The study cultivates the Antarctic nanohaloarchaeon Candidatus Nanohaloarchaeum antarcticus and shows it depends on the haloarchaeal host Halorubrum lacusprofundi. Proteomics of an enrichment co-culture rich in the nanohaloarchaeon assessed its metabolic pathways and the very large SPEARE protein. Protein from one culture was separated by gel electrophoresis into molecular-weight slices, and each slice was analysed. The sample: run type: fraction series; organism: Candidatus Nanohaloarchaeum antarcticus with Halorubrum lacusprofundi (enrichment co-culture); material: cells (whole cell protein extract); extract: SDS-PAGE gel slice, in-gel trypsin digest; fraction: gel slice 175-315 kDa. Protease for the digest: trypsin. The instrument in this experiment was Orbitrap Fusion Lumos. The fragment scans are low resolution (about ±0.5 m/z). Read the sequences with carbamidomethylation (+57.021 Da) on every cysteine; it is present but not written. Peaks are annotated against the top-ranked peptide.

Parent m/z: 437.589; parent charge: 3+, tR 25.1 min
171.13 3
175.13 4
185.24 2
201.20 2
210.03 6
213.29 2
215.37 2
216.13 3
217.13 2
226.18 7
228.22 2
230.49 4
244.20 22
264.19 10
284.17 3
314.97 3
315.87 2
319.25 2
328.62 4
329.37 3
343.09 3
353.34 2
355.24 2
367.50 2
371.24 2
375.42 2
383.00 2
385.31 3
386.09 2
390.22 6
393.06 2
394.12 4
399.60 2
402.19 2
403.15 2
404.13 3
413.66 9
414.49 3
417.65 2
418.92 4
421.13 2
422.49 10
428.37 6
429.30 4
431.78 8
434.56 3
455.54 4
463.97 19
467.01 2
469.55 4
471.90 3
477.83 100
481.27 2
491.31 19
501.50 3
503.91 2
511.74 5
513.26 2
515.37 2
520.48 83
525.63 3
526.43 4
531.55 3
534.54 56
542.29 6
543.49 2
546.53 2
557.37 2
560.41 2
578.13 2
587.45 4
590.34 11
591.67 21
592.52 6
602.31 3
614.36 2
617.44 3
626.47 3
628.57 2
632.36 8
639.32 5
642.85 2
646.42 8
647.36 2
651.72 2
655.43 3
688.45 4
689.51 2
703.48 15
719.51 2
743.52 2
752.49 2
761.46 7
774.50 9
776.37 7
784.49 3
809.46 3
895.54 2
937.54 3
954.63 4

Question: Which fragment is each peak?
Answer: 244.20 = y2; 542.29 = y5; 655.43 = y6; 784.49 = y7; 264.19 = b4 2+; 413.66 = b7 2+; 954.63 = b8; 477.83 = b8 2+; 534.54 = b9 2+; 228.22 = a2; 543.49 = y5 M+1

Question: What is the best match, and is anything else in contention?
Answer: RVRDELGQLPK 0.99

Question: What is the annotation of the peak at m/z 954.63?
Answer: The peak at m/z 954.63 comes from b8, that is, the first 8 residues (RVRDELGQ), charge 1+.

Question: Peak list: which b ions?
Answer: b4, b7, b8 and b9.

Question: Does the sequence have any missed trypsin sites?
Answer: Yes, 2; the enzyme did not cut after R1 and R3.